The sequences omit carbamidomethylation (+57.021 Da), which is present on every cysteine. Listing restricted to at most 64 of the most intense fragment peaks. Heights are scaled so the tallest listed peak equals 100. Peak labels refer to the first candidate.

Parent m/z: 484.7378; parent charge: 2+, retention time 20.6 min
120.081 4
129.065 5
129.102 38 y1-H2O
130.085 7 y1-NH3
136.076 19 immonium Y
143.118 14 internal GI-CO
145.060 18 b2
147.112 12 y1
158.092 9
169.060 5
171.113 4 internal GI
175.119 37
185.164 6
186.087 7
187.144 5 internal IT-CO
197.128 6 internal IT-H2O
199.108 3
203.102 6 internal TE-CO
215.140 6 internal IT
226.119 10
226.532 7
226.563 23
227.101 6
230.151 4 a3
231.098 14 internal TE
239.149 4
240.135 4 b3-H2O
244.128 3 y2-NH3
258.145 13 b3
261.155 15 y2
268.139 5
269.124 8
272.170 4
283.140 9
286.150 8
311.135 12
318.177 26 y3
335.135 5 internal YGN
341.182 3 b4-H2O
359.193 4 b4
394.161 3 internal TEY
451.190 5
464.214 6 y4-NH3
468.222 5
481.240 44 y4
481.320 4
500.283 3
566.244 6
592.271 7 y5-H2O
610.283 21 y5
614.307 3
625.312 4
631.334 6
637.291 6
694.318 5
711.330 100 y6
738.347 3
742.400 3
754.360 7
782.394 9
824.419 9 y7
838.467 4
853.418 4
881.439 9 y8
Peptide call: SGITEYGNK, very high
Chemical formula: C41H65N11O16 | Theoretical neutral mass: 967.4611 Da | Error: -0.0 ppm | Intensity explained: 63% | Cleavages seen: 8 of 8 | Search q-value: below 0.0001 | From protein: C-terminal processing peptidase (Ferpe_1946, H9UEQ2) | Species: Fervidobacterium pennivorans | Observed mass: 967.461 Da

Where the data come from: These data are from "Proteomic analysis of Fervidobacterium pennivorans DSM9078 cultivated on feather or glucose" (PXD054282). Organism: Fervidobacterium pennivorans DSM 9078. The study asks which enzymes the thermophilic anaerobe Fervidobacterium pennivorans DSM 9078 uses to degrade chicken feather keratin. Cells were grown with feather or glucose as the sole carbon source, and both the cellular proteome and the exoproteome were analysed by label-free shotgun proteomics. Recorded for this sample: strain: DSM 9078; genome: CP003260. The proteins underwent trypsin digestion. MS/MS acquired on Orbitrap Exploris 480.